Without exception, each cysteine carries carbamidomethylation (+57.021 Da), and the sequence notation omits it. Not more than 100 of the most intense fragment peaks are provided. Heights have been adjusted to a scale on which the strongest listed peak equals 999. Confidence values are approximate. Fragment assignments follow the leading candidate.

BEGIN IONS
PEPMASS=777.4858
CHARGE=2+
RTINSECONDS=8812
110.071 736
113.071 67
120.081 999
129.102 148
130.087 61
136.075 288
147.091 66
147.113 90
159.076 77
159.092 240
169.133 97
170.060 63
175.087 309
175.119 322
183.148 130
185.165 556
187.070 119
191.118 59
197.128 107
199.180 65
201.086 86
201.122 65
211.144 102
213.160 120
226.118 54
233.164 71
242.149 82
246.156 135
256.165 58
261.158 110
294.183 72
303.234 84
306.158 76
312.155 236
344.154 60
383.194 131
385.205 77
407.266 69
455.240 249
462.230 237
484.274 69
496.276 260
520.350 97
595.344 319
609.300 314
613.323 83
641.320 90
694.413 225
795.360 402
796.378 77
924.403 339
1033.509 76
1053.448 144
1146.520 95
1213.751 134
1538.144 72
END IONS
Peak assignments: 120.08 -> Imm-F; 129.10 -> y1-H2O; 130.09 -> y1-NH3; 147.11 -> y1; 185.17 -> a2; 213.16 -> b2; 256.17 -> int(GVV); 294.18 -> y2; 407.27 -> y3; 496.28 -> int(PLEGV); 520.35 -> y4; 595.34 -> int(PLEGVV); 1213.75 -> y11
Likeliest peptide: VLQPLEGVVVIIFK (0.90)
Formula: C76H128N16O18
Monoisotopic mass: 1552.9593 Da
Source protein: CD166 antigen (ALCAM, A0ABI7X3W5)
Position in protein: 176-189
Protein's organism: Felis catus
Neutral mass: 1552.957 Da
Looks chimeric with: AFVHWYVGEGMEEGEFSEAR, 3+, precursor 777.35. Ions: 175.12 -> y1; 246.16 -> y2; 455.24 -> b4; 462.23 -> y4; 609.30 -> y5; 641.32 -> b5; 795.36 -> y7; 924.40 -> y8; 1053.45 -> y9

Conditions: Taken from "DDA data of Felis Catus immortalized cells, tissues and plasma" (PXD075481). The biological material was derived from Felis catus. The sample: material: brain tissue; health: healthy. Cleaved with trypsin. Precursors were fragmented using HCD; instrument: Q Exactive HF.